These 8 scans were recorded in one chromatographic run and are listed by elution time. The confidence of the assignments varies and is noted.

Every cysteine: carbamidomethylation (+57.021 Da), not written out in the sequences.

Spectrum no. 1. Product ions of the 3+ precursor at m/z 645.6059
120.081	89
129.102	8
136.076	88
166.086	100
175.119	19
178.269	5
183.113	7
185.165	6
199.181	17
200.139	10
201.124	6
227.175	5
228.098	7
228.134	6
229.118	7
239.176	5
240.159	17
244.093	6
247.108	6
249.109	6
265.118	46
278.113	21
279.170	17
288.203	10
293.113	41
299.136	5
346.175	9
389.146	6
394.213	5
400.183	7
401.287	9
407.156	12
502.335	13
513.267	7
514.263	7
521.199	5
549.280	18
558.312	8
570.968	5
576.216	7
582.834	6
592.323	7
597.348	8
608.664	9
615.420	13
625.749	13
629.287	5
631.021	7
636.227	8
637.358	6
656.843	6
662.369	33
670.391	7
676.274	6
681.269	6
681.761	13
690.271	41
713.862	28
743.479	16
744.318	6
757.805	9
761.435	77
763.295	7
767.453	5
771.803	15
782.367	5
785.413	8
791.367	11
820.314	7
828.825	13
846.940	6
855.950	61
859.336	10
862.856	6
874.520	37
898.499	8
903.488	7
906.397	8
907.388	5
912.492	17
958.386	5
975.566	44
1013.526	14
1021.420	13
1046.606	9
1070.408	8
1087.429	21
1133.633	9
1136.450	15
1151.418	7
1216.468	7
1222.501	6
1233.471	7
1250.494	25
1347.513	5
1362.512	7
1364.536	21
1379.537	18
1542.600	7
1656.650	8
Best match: YENNDDDERVEYNLF
Confidence: 99%
Error: -0.4 ppm | Explained intensity: 45% | Bonds covered: 10 of 14 | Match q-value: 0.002 | From protein: Condensin complex subunit 2 (BRN1, P38170) | Protein's organism: Saccharomyces cerevisiae | Precursor neutral mass: 1933.796 Da
What each peak is: 120.081: imm F | 136.076: imm Y | 166.086: y1 | 200.139: int(NL-CO) | 201.124: int(VE-CO) | 228.134: int(NL) | 229.118: int(VE) | 244.093: int(EN) | 265.118: a2 | 278.113: int(YN) | 279.170: y2 | 293.113: b2 | 389.146: b3-H2O | 407.156: b3 | 514.263: int(ERVE) | 521.199: b4 | 576.216: b9++ | 625.749: b10++ | 636.227: b5 | 681.269: b11-H2O++ | 681.761: b11-NH3++ | 690.271: b11++ | 763.295: b12-NH3++ | 771.803: b12++ | 820.314: b13-NH3++ | 828.825: b13++ | 1151.418: b9 | 1222.501: a10 | 1233.471: b10-NH3 | 1250.494: b10 | 1362.512: b11-NH3 | 1379.537: b11 | 1542.600: b12 | 1656.650: b13

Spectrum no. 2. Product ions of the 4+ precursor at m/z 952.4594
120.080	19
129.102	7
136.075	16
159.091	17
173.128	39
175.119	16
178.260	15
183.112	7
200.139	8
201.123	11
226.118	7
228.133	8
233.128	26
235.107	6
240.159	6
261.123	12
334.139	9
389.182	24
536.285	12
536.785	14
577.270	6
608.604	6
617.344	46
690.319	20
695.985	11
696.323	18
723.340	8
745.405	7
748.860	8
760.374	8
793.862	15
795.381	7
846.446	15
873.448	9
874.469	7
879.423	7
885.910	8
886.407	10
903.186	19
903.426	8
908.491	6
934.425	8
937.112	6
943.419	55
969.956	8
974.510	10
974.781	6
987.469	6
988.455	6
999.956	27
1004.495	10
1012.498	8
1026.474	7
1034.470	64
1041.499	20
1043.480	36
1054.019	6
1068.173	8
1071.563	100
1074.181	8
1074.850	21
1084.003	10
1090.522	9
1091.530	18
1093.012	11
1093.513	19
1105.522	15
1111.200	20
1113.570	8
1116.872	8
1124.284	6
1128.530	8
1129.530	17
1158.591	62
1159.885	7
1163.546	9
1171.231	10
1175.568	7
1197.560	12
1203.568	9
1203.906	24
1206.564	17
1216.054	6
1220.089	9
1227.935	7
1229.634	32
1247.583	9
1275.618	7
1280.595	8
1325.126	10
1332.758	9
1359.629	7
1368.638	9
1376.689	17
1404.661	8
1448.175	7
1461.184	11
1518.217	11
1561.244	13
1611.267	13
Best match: RPSNASFLMSPHCTPSDISVASSFASPQTQPTMLR with an M+1 precursor
Confidence: 99%
Explained intensity: 56% | Bonds covered: 20 of 34 | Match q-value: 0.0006 | From protein: Lysophospholipase NTE1 (NTE1, Q04958) | Protein's organism: Saccharomyces cerevisiae | Precursor neutral mass: 3805.808 Da (M+1 peak)
What each peak is: 120.080: imm F | 173.128: int(IS-CO) | 175.119: y1 | 183.112: int(IS-H2O) | 201.123: int(IS) | 226.118: int(PQ) | 235.107: int(SF) | 536.285: y9++ | 536.785: y9++ isotope | 617.344: y5 | 695.985: b19+++ | 696.323: b19+++ isotope | 745.405: y6 | 760.374: b7 | 793.862: b14++ | 846.446: y7 | 873.448: b8 | 885.910: b16++ | 886.407: b16++ isotope | 934.425: b17-H2O++ | 943.419: b17++ | 974.510: y8 | 987.469: b28+++ | 999.956: b18++ | 1004.495: b9 | 1034.470: b19-H2O++ | 1043.480: b19++ | 1071.563: y9 | 1084.003: b20-H2O++ | 1091.530: b10 | 1093.012: b20++ | 1093.513: b20++ isotope | 1128.530: b21++ | 1158.591: y10 | 1163.546: b22-NH3++ | 1206.564: b23-H2O++ | 1229.634: y11 | 1280.595: b24-NH3++ | 1359.629: b26-NH3++ | 1376.689: y12

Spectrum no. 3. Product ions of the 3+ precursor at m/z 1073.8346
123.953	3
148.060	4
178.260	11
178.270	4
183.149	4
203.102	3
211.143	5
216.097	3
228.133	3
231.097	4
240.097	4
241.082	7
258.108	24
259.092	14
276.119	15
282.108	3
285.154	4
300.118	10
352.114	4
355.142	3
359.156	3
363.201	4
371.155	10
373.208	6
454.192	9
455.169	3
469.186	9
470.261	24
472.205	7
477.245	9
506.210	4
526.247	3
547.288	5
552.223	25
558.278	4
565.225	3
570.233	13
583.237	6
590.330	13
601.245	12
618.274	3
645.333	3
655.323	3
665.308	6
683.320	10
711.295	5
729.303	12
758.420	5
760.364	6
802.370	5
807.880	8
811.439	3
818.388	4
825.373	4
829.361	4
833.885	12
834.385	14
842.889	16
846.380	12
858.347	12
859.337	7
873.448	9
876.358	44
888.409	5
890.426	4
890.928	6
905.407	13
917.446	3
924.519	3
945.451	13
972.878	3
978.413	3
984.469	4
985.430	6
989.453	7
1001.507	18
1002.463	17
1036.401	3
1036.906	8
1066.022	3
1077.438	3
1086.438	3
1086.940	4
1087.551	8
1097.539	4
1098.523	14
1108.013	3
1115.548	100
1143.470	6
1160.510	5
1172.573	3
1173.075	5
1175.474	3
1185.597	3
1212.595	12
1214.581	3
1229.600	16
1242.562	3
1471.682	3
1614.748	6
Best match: IPPPANPADQNPPCNTLYVGNLPSDATEQE
Confidence: 90%
Error: -0.2 ppm | Explained intensity: 53% | Bonds covered: 13 of 29 | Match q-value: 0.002 | From protein: Protein WHI3 (WHI3, P34761) | Protein's organism: Saccharomyces cerevisiae | Precursor neutral mass: 3218.482 Da
What each peak is: 148.060: y1 | 183.149: a2 | 203.102: int(TE-CO) | 211.143: b2 | 216.097: int(NT) | 228.133: int(NL) | 231.097: int(TE) | 258.108: y2-H2O | 259.092: y2-NH3 | 276.119: y2 | 282.108: int(PSD-H2O) | 285.154: int(GNL) | 300.118: int(PSD) | 355.142: int(PPC) | 359.156: int(TEQ) | 363.201: int(PPPA) | 371.155: int(PSDA) | 469.186: int(NPPC) | 472.205: int(PSDAT) | 477.245: int(PPPAN) | 506.210: y4 | 570.233: int(PPCNT) | 590.330: b6 | 601.245: int(PSDATE) | 683.320: int(PPCNTL) | 758.420: b8 | 858.347: y8-H2O | 859.337: y8-NH3 | 873.448: b9 | 876.358: y8 | 989.453: y9 | 1001.507: b10 | 1087.551: a11 | 1097.539: b11-H2O | 1098.523: b11-NH3 | 1115.548: b11 | 1143.470: y11-NH3 | 1160.510: y11 | 1212.595: b12

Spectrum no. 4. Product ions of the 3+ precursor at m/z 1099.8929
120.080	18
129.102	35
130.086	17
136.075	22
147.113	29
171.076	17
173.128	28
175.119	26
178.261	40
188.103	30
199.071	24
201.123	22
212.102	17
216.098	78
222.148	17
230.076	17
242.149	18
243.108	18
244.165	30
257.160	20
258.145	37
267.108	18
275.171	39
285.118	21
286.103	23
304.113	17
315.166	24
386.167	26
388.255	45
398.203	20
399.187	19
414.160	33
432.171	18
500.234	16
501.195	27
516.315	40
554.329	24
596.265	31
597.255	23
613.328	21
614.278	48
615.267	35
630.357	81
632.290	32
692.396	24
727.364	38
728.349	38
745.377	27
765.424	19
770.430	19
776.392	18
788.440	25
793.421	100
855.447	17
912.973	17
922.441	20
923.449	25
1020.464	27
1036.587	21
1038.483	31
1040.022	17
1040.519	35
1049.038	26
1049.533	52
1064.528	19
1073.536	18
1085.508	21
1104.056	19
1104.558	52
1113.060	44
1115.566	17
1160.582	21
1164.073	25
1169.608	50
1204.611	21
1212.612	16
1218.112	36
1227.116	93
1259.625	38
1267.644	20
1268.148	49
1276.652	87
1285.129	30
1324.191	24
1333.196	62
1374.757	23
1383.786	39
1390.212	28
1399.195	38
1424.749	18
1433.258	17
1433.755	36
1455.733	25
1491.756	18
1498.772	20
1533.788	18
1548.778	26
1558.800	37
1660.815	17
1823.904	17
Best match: ESSQSMIRIIGLSATLPNFM[Oxidation]DVADFLGVNR
Confidence: 45%
Not ruled out: ESSQSM[Oxidation]IRIIGLSATLPNFMDVADFLGVNR (10%)
Too few site-determining ions to place the modification firmly.
Precursor neutral mass: 3296.657 Da
What each peak is (first sequence): 120.080: imm F | 175.119: y1 | 199.071: b2-H2O | 286.103: b3-H2O | 304.113: b3 | 414.160: b4-H2O | 432.171: b4 | 501.195: b5-H2O | 1040.022: y19-NH3++ | 1040.519: y19-NH3++ isotope | 1268.148: y23++ | 1390.212: y25++ | 1424.749: y26-H2O++ | 1433.755: y26++ | 1455.733: b27++

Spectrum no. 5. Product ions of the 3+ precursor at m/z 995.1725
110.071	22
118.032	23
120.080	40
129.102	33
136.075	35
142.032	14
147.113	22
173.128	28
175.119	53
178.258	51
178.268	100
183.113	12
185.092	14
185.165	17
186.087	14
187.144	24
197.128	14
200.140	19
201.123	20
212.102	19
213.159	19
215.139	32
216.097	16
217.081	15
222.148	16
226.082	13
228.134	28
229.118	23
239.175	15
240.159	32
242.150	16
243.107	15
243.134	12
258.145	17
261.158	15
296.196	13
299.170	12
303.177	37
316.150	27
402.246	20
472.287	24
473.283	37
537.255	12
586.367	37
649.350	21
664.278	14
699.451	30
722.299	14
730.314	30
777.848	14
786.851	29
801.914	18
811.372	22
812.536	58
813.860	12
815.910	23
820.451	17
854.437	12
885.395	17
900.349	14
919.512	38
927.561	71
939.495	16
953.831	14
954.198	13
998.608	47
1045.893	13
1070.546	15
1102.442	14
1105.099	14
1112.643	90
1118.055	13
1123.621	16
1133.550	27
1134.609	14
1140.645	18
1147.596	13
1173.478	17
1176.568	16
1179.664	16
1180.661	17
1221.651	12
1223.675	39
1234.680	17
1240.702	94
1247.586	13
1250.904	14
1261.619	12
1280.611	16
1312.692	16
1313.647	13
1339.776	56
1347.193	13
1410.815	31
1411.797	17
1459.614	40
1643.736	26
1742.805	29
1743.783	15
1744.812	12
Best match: SLDMLGMHGCATANLAVQNADLIIAVGAR with an M+1 precursor
Confidence: 99%
Explained intensity: 48% | Bonds covered: 19 of 28 | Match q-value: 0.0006 | From protein: Acetolactate synthase catalytic subunit, mitochondrial (ILV2, P07342) | Protein's organism: Saccharomyces cerevisiae | Precursor neutral mass: 2982.496 Da (M+1 peak)
What each peak is: 110.071: imm H | 173.128: a2 | 175.119: y1 | 183.113: b2-H2O | 186.087: int(AN) | 200.140: int(NL-CO) | 201.123: b2 | 228.134: int(NL) | 229.118: int(LD) | 243.107: int(QN) | 299.170: int(ANL) | 303.177: y3 | 316.150: b3 | 402.246: y4 | 473.283: y5 | 586.367: y6 | 664.278: b13-H2O++ | 699.451: y7 | 730.314: b14++ | 777.848: b15-H2O++ | 786.851: b15++ | 812.536: y8 | 813.860: b16-NH3++ | 885.395: b8 | 927.561: y9 | 998.608: y10 | 1102.442: b10 | 1112.643: y11 | 1173.478: b11 | 1223.675: y12-NH3 | 1240.702: y12 | 1339.776: y13 | 1410.815: y14 | 1459.614: b14 | 1643.736: b16 | 1742.805: b17

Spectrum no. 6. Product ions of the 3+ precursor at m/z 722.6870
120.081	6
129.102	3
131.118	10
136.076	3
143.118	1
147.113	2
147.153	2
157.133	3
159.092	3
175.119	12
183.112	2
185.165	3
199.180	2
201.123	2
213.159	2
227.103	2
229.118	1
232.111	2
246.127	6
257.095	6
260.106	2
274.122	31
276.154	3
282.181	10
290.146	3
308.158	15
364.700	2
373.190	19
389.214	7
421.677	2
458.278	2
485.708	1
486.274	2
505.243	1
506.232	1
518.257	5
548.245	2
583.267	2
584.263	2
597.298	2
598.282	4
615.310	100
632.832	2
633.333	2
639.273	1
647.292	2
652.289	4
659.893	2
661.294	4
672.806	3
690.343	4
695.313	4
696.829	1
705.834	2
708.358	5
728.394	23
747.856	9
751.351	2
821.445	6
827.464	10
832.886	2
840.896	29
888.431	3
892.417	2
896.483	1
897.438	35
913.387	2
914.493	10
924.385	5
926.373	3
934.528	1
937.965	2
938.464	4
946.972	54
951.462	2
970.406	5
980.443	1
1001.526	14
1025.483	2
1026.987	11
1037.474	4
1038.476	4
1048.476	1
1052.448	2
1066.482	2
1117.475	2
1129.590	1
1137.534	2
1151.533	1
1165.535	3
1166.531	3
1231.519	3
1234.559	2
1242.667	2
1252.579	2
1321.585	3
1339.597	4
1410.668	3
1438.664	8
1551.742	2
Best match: LCVLWDDLQSSVIPEVDR plus a sodium ion in place of a proton (+21.982 Da), site not determined
Confidence: 90%
From protein: Condensin complex subunit 3 (YCG1, Q06680) | Protein's organism: Saccharomyces cerevisiae | Precursor neutral mass: 2165.039 Da
What each peak is: 159.092: imm W | 175.119: y1 | 185.165: int(VL-CO) | 201.123: int(EV-CO) | 213.159: int(VL) | 227.103: int(PE) | 229.118: int(EV) | 232.111: int(CV-CO) | 246.127: a2 | 260.106: int(CV) | 274.122: b2 | 290.146: y2 | 308.158: y5++ | 364.700: y6++ | 373.190: b3 | 389.214: y3 | 458.278: a4 | 486.274: b4 | 518.257: y4 | 597.298: y5-H2O | 598.282: y5-NH3 | 615.310: y5 | 690.343: y12++ | 728.394: y6 | 747.856: y13++ | 827.464: y7 | 840.896: y14++ | 888.431: y15-H2O++ | 896.483: y8-H2O | 897.438: y15++ | 914.493: y8 | 924.385: b7 | 937.965: y16-H2O++ | 938.464: y16-NH3++ | 946.972: y16++ | 1001.526: y9 | 1026.987: y17++ | 1037.474: b8 | 1038.476: b8 isotope | 1129.590: y10 | 1137.534: a9 | 1165.535: b9 | 1166.531: b9 isotope | 1234.559: b10-H2O | 1242.667: y11 | 1321.585: b11-H2O | 1339.597: b11 | 1410.668: a12 | 1438.664: b12 | 1551.742: b13

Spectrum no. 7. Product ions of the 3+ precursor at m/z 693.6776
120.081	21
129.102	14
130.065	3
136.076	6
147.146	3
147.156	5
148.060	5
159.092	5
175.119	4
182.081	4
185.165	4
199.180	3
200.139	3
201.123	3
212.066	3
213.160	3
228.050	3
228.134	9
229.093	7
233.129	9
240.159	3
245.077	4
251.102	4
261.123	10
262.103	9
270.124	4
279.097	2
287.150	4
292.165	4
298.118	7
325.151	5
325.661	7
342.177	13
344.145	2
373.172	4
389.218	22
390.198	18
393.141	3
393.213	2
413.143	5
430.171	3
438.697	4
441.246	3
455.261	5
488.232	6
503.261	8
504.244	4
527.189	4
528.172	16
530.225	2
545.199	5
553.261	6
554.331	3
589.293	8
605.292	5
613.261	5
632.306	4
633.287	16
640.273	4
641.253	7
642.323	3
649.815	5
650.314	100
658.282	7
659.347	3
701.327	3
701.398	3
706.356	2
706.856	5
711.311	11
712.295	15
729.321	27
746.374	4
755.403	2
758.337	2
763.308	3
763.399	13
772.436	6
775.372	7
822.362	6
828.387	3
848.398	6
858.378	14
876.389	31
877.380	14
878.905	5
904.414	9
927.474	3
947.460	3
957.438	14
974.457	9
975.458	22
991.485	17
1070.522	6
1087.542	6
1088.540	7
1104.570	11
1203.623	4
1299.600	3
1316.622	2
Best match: QWDDIAFVLNNLPYKNE
Confidence: 99%
Error: +0.0 ppm | Explained intensity: 76% | Bonds covered: 13 of 16 | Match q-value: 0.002 | From protein: Condensin complex subunit 1 (YCS4, Q06156) | Protein's organism: Saccharomyces cerevisiae | Precursor neutral mass: 2078.011 Da
What each peak is: 120.081: imm F | 136.076: imm Y | 148.060: y1 | 159.092: imm W | 185.165: int(VL-CO) | 200.139: int(LN-CO) | 213.160: int(VL) | 228.134: int(LN) | 229.093: int(NN) | 233.129: int(PY-CO) | 245.077: y2-NH3 | 261.123: int(PY) | 262.103: y2 | 287.150: a2 | 292.165: int(YK) | 298.118: b2-NH3 | 325.661: y5++ | 342.177: int(LNN) | 344.145: int(DDI) | 373.172: y3-NH3 | 389.218: int(PYK) | 390.198: y3 | 413.143: b3-NH3 | 430.171: b3 | 441.246: int(VLNN) | 455.261: int(LNNL) | 503.261: int(PYKN) | 527.189: b4-H2O | 528.172: b4-NH3 | 530.225: int(WDDI) | 545.199: b4 | 553.261: y4 | 632.306: y5-H2O | 633.287: y5-NH3 | 640.273: b5-H2O | 641.253: b5-NH3 | 650.314: y5 | 658.282: b5 | 701.327: a6 | 711.311: b6-H2O | 712.295: b6-NH3 | 729.321: b6 | 746.374: y6-NH3 | 763.399: y6 | 848.398: a7 | 858.378: b7-H2O | 876.389: b7 | 947.460: a8 | 957.438: b8-H2O | 974.457: y8-NH3 | 975.458: b8 | 991.485: y8 | 1070.522: b9-H2O | 1087.542: y9-NH3 | 1088.540: b9 | 1104.570: y9 | 1299.600: b11-NH3 | 1316.622: b11

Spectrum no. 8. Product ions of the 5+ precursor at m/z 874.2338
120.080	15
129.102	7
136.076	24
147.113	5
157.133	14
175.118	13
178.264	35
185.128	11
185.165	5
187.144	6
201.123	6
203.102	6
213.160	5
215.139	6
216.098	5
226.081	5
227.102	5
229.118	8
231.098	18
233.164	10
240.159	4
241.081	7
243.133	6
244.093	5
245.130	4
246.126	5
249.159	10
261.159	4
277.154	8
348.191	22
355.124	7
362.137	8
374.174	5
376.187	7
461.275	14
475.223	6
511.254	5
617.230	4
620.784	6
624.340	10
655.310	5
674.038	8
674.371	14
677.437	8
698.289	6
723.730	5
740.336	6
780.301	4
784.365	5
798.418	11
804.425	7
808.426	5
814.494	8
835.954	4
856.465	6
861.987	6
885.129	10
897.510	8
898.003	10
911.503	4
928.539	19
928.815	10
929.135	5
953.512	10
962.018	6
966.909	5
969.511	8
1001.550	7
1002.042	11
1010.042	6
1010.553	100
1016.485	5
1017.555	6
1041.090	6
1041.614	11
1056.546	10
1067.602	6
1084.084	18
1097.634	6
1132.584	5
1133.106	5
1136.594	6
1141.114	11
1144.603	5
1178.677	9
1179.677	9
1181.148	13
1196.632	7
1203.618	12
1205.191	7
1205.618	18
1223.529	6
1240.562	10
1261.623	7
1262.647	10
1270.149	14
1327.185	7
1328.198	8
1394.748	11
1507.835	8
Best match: AIYLYCLDNNITEMLEENFPEASKLSEHLNHYILLR with an M+1 precursor
Confidence: 75%
Not ruled out: AIYLYCLDNN[Deamidated]ITEMLEENFPEASKLSEHLNHYILLR (10%); AIYLYCLDN[Deamidated]NITEMLEENFPEASKLSEHLNHYILLR (10%)
Either deamidation, or the instrument picked a heavier isotope.
From protein: Condensin complex subunit 3 (YCG1, Q06680) | Protein's organism: Saccharomyces cerevisiae | Precursor neutral mass: 4366.133 Da (M+1 peak)
What each peak is (first sequence): 120.080: imm F | 136.076: imm Y | 157.133: a2 | 175.118: y1 | 185.128: b2 | 187.144: int(IT-CO) | 201.123: int(LS) | 203.102: int(TE-CO) | 215.139: int(IT) | 216.098: int(EN-CO) | 226.081: int(EN-H2O) | 227.102: int(PE) | 229.118: int(LD) | 231.098: int(TE) | 243.133: int(LE) | 244.093: int(EN) | 245.130: int(ML) | 249.159: int(IY-CO) | 277.154: int(IY) | 348.191: b3 | 362.137: int(TEM) | 374.174: int(EML) | 461.275: b4 | 475.223: int(ITEM) | 624.340: b5 | 674.038: y17+++ | 674.371: y17+++ isotope | 677.437: y5 | 784.365: b6 | 814.494: y6 | 861.987: y14++ | 897.510: y15++ | 911.503: y7-NH3 | 928.539: y7 | 953.512: y16-NH3++ | 962.018: y16++ | 1001.550: y17-H2O++ | 1002.042: y17-NH3++ | 1010.553: y17++ | 1041.614: y8 | 1084.084: y18++ | 1132.584: y19-NH3++ | 1141.114: y19++ | 1178.677: y9 | 1179.677: y9 isotope | 1196.632: y20-H2O++ | 1205.618: y20++ | 1223.529: b10-NH3 | 1240.562: b10 | 1261.623: y21-NH3++ | 1270.149: y21++ | 1394.748: y11 | 1507.835: y12

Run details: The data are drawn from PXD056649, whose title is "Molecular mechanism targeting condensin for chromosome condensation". Sample source (organism): Saccharomyces cerevisiae. The sample: material: recombinant full-length Sgo1 with condensin holo-complex; treatment: BS3 crosslinking; extract: gel band, GluC then trypsin digest. The proteins underwent trypsin digestion. Spectra from Orbitrap Fusion Lumos.